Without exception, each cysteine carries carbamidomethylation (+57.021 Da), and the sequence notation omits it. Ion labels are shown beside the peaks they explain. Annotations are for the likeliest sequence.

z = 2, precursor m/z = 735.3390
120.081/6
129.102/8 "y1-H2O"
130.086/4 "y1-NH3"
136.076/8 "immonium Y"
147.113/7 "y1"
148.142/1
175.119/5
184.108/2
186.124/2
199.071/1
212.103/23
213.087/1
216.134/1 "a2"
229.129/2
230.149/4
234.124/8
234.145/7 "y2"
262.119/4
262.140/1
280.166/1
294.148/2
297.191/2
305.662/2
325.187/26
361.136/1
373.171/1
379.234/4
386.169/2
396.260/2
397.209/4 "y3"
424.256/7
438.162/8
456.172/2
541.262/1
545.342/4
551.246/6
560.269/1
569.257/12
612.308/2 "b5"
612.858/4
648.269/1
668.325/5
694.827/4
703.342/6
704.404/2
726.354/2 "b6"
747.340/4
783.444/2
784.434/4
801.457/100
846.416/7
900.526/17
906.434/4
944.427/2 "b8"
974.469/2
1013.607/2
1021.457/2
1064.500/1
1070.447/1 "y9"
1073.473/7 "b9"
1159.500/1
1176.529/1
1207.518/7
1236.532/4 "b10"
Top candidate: (+43.01)-SIRPDNMSEYSK [0.35]

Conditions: The sample analysed here came from Mus musculus. Sample conditions: strain: NIH3T3; material: cell lysate; extract: biotinylated 20(S)-hydroxycholesterol probe pulldown. The proteins underwent trypsin digestion. The fragments were produced by HCD.